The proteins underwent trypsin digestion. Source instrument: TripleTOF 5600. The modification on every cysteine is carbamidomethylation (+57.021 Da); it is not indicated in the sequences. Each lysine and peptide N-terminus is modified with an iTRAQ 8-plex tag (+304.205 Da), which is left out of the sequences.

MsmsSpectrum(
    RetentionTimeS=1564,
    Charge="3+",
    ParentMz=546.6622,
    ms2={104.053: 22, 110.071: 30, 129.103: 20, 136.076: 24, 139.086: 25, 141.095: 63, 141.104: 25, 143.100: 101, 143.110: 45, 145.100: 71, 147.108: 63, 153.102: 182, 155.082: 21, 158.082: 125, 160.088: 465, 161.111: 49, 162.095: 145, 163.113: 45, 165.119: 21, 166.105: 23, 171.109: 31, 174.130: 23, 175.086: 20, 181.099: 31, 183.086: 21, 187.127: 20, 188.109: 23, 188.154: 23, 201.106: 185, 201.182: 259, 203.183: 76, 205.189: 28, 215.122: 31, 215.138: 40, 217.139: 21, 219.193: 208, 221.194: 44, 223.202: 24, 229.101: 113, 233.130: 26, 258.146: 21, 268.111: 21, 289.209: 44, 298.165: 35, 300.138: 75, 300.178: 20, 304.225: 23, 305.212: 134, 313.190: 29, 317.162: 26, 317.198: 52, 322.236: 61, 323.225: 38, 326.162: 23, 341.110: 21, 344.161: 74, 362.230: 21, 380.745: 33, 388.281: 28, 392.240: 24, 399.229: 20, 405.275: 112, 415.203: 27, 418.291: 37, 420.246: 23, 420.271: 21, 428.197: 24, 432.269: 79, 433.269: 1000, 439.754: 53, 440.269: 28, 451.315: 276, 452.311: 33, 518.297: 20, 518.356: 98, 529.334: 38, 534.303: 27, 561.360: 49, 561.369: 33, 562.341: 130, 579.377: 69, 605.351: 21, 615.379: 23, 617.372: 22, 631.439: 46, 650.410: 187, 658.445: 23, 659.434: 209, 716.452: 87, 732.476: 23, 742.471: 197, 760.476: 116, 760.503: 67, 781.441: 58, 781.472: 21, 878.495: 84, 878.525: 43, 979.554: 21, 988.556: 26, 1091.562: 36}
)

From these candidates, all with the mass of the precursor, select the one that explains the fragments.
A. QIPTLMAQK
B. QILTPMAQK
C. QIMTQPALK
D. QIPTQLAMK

The answer is QILTPMAQK, option B. Per candidate, the matched b and y ions number 5 for A, 10 for B, 2 for C and 2 for D.

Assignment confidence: near certain
Peak assignments: y1 (451.315); y2 (579.377); y3 (650.410); y4 (781.441); y5 (878.495); y5++ (439.754); y6 (979.554); b1 (433.269); b3 (659.434); b4 (760.476); b6 (988.556); y2-H2O (561.360); y2-NH3 (562.341); y3-NH3++ (317.198); b2-NH3 (529.334); b4-H2O (742.471); a1 (405.275); a2 (518.356); a3 (631.439); imm(M) (104.053); tag ion (305.212)